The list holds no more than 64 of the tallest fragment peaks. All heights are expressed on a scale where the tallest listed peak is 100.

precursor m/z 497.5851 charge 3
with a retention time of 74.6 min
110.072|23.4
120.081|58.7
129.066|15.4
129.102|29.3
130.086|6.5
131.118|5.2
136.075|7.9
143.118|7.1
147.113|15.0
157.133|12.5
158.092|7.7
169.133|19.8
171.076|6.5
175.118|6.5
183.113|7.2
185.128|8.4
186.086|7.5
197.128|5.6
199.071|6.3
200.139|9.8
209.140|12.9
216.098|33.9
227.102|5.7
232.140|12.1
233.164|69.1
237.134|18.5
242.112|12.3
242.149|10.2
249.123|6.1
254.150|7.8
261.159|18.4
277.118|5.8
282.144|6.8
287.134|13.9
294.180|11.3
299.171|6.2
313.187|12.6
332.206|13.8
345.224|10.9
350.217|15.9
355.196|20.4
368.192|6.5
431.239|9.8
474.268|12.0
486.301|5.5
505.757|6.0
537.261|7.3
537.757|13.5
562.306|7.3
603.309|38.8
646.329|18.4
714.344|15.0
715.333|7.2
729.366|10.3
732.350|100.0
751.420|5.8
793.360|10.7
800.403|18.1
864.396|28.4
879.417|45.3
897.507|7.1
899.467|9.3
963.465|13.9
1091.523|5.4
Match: TNALQVAM[+15.9949]SQHFK (confidence 0.99)
Molecular formula: C64H103N19O20S; Matched intensity: 37%; Bonds covered: 10 of 12; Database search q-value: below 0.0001; Taxon: Saccharomyces cerevisiae; Measured neutral mass: 1489.733 Da
Marked peaks: 147.113 [y(1)], 294.180 [y(2)], 431.239 [y(3)], 646.329 [y(5)], 793.360 [y(6)], 864.396 [y(7)], 963.465 [y(8)], 1091.523 [y(9)], 216.098 [b(2)], 287.134 [b(3)], 129.102 [y(1)-H2O], 130.086 [y(1)-NH3], 729.366 [y(6)-CH4SO], 800.403 [y(7)-CH4SO], 899.467 [y(8)-CH4SO], 537.261 [y(9)-H2O++], 537.757 [y(9)-NH3++], 199.071 [b(2)-NH3], 299.171 [int(NAL)], 313.187 [int(ALQ)], 110.072 [H immonium], 120.081 [F immonium]

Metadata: Sample from Saccharomyces cerevisiae. Sample details: material: whole cell lysate, affinity pulldown eluate; medium: YPD; time: mid-exponential phase. The peptides result from digestion with trypsin. Measurements were performed with Q Exactive as the instrument.